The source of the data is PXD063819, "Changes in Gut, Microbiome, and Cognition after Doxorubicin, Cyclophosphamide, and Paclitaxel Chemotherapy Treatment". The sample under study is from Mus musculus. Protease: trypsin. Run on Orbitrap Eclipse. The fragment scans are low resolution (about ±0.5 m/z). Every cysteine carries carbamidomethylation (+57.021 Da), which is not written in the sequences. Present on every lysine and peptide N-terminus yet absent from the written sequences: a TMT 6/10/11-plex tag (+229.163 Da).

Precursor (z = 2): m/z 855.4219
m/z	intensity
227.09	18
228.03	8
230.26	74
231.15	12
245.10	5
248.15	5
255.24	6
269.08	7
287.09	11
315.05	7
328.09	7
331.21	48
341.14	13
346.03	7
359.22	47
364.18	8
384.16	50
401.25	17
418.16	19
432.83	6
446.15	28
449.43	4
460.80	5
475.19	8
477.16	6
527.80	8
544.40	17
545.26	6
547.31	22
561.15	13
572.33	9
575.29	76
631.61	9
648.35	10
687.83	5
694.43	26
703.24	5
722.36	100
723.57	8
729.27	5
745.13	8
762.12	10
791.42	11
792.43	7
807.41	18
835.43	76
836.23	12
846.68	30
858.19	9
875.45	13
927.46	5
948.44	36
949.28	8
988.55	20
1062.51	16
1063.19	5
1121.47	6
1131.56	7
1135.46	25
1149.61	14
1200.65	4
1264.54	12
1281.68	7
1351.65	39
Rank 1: ESEFLLNSCPER
Reliability: 99%
Modifications: only the fixed ones
Molecular formula: C70[13C]4H117N18[15N]O25S
Calculated mass: 1708.8293 Da
Precursor error: -0.0 ppm
Explained intensity: 69%
Bonds covered: 9 of 11
Observed mass: 1708.829 Da
Residues whose order the peaks leave open: P10-R12
Ion assignments:
227.09	18	unassigned
228.03	8	unassigned
230.26	74	unassigned
231.15	12	unassigned
245.10	5	unassigned
248.15	5	unassigned
255.24	6	unassigned
269.08	7	unassigned
287.09	11	y2-NH3
315.05	7	unassigned
328.09	7	unassigned
331.21	48	a1
341.14	13	unassigned
346.03	7	unassigned
359.22	47	b1
364.18	8	unassigned
384.16	50	y3-NH3
401.25	17	y3
418.16	19	a2
432.83	6	unassigned
446.15	28	b2
449.43	4	unassigned
460.80	5	unassigned
475.19	8	unassigned
477.16	6	unassigned
527.80	8	unassigned
544.40	17	unassigned
545.26	6	unassigned
547.31	22	a3
561.15	13	y4
572.33	9	unassigned
575.29	76	b3
631.61	9	unassigned
648.35	10	y5
687.83	5	unassigned
694.43	26	a4
703.24	5	unassigned
722.36	100	b4
723.57	8	unassigned
729.27	5	unassigned
745.13	8	unassigned
762.12	10	unassigned
791.42	11	unassigned
792.43	7	unassigned
807.41	18	a5
835.43	76	b5
836.23	12	unassigned
846.68	30	p-H2O++
858.19	9	unassigned
875.45	13	y7
927.46	5	unassigned
948.44	36	b6
949.28	8	b6 iso1
988.55	20	y8
1062.51	16	b7
1063.19	5	unassigned
1121.47	6	unassigned
1131.56	7	b8-H2O
1135.46	25	y9
1149.61	14	b8
1200.65	4	unassigned
1264.54	12	y10
1281.68	7	a9
1351.65	39	y11